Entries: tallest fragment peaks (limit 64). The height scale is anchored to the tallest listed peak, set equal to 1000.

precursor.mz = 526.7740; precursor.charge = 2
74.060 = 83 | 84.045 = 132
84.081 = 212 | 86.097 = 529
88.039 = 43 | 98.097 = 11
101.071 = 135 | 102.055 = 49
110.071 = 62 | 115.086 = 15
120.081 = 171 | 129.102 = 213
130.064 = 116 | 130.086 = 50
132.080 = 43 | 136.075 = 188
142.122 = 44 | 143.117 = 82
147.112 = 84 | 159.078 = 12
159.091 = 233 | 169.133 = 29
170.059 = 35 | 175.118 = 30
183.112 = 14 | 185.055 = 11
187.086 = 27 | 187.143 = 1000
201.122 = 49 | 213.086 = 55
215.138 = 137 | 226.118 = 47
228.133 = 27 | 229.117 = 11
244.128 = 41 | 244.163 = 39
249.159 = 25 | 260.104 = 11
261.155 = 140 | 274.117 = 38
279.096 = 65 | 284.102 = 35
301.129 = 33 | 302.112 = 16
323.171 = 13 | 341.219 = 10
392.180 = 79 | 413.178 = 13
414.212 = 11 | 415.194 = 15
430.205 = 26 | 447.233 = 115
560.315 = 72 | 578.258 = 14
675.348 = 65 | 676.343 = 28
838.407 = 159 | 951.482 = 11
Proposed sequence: TLYDIWNK 0.99
Modifications: none
Theoretical neutral mass: 1051.5338 Da
Error: -0.4 ppm
Intensity explained: 73%
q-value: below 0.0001
Precursor neutral mass: 1051.533 Da
Residues whose order the peaks leave open: none
Ions assigned:
* 147.112 = y1
* 261.155 = y2
* 447.233 = y3
* 560.315 = y4
* 675.348 = y5
* 838.407 = y6
* 951.482 = y7
* 215.138 = b2
* 129.102 = y1-H2O
* 130.086 = y1-NH3
* 244.128 = y2-NH3
* 430.205 = y3-NH3
* 74.060 = a1
* 187.143 = a2
* 201.122 = internal DI-CO
* 229.117 = internal DI
* 279.096 = internal YD
* 301.129 = internal WN
* 392.180 = internal LYD
* 414.212 = internal IWN
* 415.194 = internal DIW
* 578.258 = internal YDIW
* 84.081 = immonium K-NH3
* 86.097 = immonium L/I
* 88.039 = immonium D
* 136.075 = immonium Y
* 159.091 = immonium W

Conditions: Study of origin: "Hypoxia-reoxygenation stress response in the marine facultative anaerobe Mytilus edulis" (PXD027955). Sample origin: Mytilus edulis. The study tests how isolated mitochondria of the blue mussel respond to acute hypoxia-reoxygenation stress (10 min anoxia then 15 min reoxygenation) compared with normoxic controls. Enriched mitochondrial phosphoproteins were analysed by label-free LC-MS/MS in five biological replicates per condition. Sample details: material: digestive gland mitochondria; extract: phosphoprotein enrichment; treatment: normoxic control. Enzyme used for proteolysis: trypsin. Spectra were acquired on Q Exactive.